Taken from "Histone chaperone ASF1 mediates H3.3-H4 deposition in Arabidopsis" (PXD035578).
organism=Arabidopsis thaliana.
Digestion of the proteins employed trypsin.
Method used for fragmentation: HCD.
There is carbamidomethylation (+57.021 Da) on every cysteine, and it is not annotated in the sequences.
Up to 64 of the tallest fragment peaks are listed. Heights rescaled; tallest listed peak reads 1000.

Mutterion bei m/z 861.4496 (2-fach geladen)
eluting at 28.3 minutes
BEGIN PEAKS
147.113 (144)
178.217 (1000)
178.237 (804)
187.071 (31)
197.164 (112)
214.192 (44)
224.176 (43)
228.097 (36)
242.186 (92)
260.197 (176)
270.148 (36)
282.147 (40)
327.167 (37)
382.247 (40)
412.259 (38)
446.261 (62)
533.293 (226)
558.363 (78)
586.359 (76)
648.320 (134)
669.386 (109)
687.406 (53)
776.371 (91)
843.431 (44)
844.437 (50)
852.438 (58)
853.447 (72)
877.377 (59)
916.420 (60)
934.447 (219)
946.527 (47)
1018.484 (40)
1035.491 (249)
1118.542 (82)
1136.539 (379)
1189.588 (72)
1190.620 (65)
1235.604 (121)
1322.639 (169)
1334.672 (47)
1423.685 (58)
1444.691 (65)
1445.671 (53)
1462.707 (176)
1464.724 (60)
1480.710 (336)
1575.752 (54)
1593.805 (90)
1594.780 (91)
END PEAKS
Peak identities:
147.113: y1
187.071: internal GE
214.192: a2
224.176: b2-18
242.186: b2
260.197: y2
382.247: b4-18
446.261: y4
533.293: y5
558.363: a6
586.359: b6
648.320: y6
669.386: b7-18
687.406: b7
776.371: y7
852.438: prec-18^2
916.420: y9-18
934.447: y9
946.527: b10
1018.484: y10-17
1035.491: y10
1118.542: y11-18
1136.539: y11
1189.588: b12
1235.604: y12
1322.639: y13
1423.685: y14
1444.691: b15-18
1445.671: b15-17
1462.707: b15
1480.710: y15
1593.805: y16
Candidate peptides: {"KIGTSVTTGTQDSGELK": 0.99}
Theoretical neutral mass: 1720.8843 Da; Intensity explained: 58%; Observed mass: 1720.885 Da; Order not fixed by the main ion series: G9-T10, G14-E15